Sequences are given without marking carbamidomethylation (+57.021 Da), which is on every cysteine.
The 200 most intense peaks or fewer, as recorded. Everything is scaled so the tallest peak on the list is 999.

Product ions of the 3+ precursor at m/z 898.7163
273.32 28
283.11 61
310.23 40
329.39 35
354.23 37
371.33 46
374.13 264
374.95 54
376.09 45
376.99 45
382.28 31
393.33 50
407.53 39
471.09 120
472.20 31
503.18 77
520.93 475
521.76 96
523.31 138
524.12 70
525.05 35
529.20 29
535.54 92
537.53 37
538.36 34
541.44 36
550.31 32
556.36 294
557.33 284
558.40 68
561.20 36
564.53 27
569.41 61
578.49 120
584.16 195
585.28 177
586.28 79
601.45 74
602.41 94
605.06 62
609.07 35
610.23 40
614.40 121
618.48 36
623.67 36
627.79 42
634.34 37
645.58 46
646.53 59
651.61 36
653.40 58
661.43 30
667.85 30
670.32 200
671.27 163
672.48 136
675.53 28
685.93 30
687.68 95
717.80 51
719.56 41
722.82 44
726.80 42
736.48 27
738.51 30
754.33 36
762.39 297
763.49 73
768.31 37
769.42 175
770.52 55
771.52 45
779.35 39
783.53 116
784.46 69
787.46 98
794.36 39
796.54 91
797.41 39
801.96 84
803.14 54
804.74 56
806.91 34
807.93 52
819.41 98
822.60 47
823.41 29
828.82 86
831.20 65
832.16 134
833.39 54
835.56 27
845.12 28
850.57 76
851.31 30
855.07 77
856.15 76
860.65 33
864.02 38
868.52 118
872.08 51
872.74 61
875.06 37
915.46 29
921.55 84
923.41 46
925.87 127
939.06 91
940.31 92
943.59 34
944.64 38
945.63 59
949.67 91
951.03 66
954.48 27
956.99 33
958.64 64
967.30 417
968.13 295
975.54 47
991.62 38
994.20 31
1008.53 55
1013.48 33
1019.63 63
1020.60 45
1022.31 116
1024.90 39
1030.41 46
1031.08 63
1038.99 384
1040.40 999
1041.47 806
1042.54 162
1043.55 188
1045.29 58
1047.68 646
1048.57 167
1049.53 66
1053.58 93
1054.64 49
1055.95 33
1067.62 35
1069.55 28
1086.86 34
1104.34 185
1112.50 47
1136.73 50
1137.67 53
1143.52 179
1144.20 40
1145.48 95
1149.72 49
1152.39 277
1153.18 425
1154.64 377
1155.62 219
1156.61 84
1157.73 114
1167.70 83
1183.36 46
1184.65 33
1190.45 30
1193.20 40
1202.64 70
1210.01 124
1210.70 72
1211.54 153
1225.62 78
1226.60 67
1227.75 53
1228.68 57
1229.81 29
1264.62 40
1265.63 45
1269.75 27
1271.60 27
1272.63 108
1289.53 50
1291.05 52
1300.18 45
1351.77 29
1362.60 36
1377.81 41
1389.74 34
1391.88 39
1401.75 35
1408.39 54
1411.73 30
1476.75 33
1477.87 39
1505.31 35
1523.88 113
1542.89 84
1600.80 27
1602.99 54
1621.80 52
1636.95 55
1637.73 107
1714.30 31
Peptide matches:
* QM[+15.9949]DPICGTNGKSYAN[+0.9840]PCIFCSEK | weak
* QM[+15.9949]DPICGTN[+0.9840]GKSYANPCIFCSEK | weak
The peaks do not settle the modification site.
Protein's organism: Sus scrofa
Assignments, taking the likeliest candidate: 1040.40 [y8] | 1041.47 [y8 M+1] | 1047.68 [y18²⁺] | 520.93 [y8²⁺] | 967.30 [y17²⁺] | 1152.39 [y20²⁺] | 374.13 [b3-NH3] | 670.32 [y5] | 1104.34 [y19²⁺] | 523.31 [y4] | 1210.01 [y21²⁺ or b21²⁺] | 471.09 [b4-NH3] | 578.49 [y9²⁺] | 783.53 [y6] | 1157.73 [b20-H2O²⁺] | 939.06 [y16²⁺] | 784.46 [y6 M+1] | 374.95 [b3-NH3 M+1] | 1389.74 [y11] | 1476.75 [y12] | 472.20 [b4-NH3 M+1]

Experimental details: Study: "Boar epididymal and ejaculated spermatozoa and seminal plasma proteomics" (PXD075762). In terms of species, the sample is from Sus scrofa domesticus. Conditions of this sample: strain: Pietrain; material: ejaculated spermatozoa; health: mature fertile; fraction: gel band 19; extract: SDS extraction, SDS-PAGE in-gel tryptic digest. Protease for the digest: trypsin. The fragmentation method was CID, and the measurements were made on LTQ Orbitrap Velos. Expect fragment mass errors of up to 0.5 m/z.